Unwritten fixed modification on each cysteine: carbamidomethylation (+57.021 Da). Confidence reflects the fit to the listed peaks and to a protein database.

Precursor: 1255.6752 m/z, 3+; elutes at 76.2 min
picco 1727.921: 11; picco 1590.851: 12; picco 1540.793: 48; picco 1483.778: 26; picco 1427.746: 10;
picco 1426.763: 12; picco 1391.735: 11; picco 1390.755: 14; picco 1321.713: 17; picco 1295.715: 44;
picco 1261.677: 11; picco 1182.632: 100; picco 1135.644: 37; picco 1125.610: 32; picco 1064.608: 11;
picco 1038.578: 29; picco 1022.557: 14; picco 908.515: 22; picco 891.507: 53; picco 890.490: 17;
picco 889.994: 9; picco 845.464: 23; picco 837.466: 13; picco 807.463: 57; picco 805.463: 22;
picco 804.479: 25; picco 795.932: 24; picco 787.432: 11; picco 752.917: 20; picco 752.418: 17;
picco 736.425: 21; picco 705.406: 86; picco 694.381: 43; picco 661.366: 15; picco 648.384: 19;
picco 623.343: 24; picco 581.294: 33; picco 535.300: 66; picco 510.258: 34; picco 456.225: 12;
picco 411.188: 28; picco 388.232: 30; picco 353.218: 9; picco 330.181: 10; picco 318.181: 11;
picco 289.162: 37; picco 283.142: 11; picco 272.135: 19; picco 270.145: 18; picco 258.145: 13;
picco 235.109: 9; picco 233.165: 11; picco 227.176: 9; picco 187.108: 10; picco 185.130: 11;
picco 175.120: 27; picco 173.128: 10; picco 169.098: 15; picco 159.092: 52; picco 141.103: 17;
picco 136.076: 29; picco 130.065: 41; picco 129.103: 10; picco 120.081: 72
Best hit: APPSEVLLTNLWSLSVAIFSVGGMIGSFSVGLFVNR
Confidence in the match: firm
Modifications: none
Chemical formula: C175H274N42O48S
Calculated monoisotopic mass: 3764.0011 Da
Precursor mass error: +0.7 ppm
Intensity explained: 75%
Protein match: Solute carrier family 2, facilitated glucose transporter member 14 (SLC2A14, Q8TDB8)
Residues: 76-111
Organism: Homo sapiens
Assignments: 175.120 y1 +R; 289.162 y2 +N; 388.232 y3 +V; 535.300 y4 +F; 648.384 y5 +L; 705.406 y6 +G; 804.479 y7 +V; 891.507 y8 +S; 1038.578 y9 +F; 1125.610 y10 +S; 1182.632 y11 +G; 1295.715 y12 +I; 1426.763 y13 +M; 1483.778 y14 +G; 1540.793 y15 +G; 169.098 b2 +AP; 581.294 b6; 694.381 b7 +L; 807.463 b8 +L; 908.515 b9 +T; 1022.557 b10 +N; 1135.644 b11 +L; 1321.713 b12 +W; 272.135 y2-NH3; 1390.755 b13-H2O; 1391.735 b13-NH3; 1590.851 b15-H2O; 141.103 a2; 185.130 internal-AI; 187.108 internal-SV; 227.176 internal-LL; 235.109 internal-FS; 258.145 internal-SVA; 318.181 internal-GLF; 411.188 internal-PPSE; 510.258 internal-PPSEV; 623.343 internal-PPSEVL; 120.081 immonium F; 159.092 immonium W

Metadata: Taxonomy: Homo sapiens. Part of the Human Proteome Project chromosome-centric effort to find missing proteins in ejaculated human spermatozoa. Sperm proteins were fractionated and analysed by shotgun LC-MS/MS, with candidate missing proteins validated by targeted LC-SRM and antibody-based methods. Recorded for this sample: material: ejaculated spermatozoa. The technique used to fragment the peptides was HCD.